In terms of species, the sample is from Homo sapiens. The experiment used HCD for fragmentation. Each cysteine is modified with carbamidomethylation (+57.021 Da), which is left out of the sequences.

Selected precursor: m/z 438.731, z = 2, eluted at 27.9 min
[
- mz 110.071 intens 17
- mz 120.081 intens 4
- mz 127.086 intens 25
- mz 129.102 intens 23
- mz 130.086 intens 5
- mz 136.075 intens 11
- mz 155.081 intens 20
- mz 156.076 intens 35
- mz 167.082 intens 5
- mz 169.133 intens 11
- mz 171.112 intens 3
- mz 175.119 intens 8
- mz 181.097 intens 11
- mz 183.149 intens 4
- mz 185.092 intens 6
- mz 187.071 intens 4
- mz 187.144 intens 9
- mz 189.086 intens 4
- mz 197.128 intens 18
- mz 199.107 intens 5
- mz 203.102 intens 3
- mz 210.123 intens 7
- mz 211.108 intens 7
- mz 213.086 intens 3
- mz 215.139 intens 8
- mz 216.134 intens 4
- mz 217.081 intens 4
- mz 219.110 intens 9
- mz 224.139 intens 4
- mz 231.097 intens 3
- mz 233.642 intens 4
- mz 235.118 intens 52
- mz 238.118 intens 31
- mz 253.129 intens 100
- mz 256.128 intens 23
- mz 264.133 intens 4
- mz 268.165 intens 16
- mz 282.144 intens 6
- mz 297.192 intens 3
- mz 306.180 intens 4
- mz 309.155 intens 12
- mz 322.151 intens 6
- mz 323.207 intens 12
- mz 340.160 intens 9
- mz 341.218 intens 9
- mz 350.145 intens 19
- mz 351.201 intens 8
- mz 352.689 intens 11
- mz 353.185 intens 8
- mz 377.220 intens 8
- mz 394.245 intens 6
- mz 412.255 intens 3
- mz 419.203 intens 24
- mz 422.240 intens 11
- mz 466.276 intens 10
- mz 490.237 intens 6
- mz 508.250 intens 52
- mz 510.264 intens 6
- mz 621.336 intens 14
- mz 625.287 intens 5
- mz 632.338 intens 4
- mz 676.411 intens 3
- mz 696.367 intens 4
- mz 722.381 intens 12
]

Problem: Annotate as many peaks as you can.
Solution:
y1 +H 156.08
y2 +P 253.13
y3 +S 340.16
y4++ +P 219.11
y5 +A 508.25
y6 +L 621.34
y7 +T 722.38
b2 +GP 155.08
b3 +T 256.13
y2-H2O 235.12
y3-H2O 322.15
y4-H2O 419.20
y5-H2O 490.24
y7-H2O++ 352.69
b3-H2O 238.12
b4-H2O 351.20
b5-H2O 422.24
a2 127.09
int PS-H2O 167.08
int PT-CO 171.11
int PT-H2O 181.10
int PS 185.09
int TL-CO 187.14
int TL-H2O 197.13
int PT 199.11
int TL 215.14
int PSP-H2O 264.13
int PSP 282.14
imm. H 110.07

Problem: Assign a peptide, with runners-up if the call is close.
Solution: GPTLAPSPH 99%

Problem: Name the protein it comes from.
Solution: Atrophin-1 (ATN1, P54259), residues 349 to 357.

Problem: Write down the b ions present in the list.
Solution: b2 and b3.

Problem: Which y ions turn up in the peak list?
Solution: y1, y2, y3, y4, y5, y6 and y7.

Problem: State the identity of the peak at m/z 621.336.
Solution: The peak at m/z 621.336 is y6: the last 6 residues (LAPSPH), charge 1+.